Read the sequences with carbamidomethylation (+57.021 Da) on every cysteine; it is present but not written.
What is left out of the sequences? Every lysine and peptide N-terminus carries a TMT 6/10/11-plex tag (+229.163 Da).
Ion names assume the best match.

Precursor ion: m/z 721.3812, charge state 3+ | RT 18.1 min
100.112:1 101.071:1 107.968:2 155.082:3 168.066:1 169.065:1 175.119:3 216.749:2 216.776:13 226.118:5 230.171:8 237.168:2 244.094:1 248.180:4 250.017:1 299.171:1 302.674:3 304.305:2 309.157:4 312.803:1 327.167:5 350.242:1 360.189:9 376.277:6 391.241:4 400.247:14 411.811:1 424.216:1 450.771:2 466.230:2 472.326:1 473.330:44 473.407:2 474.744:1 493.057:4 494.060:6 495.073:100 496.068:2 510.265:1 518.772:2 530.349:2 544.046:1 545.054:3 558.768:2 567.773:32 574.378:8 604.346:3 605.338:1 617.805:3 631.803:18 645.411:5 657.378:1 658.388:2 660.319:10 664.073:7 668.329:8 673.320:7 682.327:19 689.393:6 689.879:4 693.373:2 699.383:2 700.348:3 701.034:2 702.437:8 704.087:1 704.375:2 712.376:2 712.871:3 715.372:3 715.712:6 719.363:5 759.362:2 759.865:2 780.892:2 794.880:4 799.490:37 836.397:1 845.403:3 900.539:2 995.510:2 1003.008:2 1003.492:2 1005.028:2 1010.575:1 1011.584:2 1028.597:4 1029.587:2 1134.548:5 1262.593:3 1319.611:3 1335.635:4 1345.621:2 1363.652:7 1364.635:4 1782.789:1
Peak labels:
y1 +K	376.277
y2 +P	473.330
y2++	237.168
y3 +T	574.378
y4 +A	645.411
y5 +G	702.437
y6 +P	799.490
y6++	400.247
y7 +T	900.539
y7++	450.771
y8 +Q	1028.597
b2 +RW[Dioxidation]	604.346
b2++	302.674
b3 +D	719.363
b3++	360.189
b4++ +Q	424.216
b5++ +T	474.744
b6++ +A	510.265
b7 +D	1134.548
b7++	567.773
b8 +Q	1262.593
b8++	631.803
b9 +T	1363.652
b9++	682.327
b11++ +PG	759.362
b12++ +A	794.880
b13++ +T	845.403
y6-H2O++	391.241
y8-H2O	1010.575
b5-NH3++	466.230
b7-H2O++	558.768
b9-H2O	1345.621
b9-H2O++	673.320
b13-H2O++	836.397
precursor-H2O+++	715.372
precursor-NH3+++	715.712
int. PG	155.082
int. PGA	226.118
int. DQ	244.094
int. QTP-H2O	309.157
int. QTP	327.167
Q immonium	101.071
whole tag	230.171
b11++ isotope	759.865
y8-H2O isotope	1011.584
Putative peptide: RW[Dioxidation]DQTADQTPGATPK - 0.90
Molecular formula: C87[13C]8H150N24[15N]2O31; Theoretical neutral mass: 2161.1169 Da; Mass error: +2.2 ppm; Neutral mass: 2161.122 Da; Order taken from the database: R1-W2

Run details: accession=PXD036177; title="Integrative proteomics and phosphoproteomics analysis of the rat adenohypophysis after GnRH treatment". Species of origin: Rattus norvegicus. Digestion was done with trypsin. Instrument used: Q Exactive HF. Fragmentation used: HCD.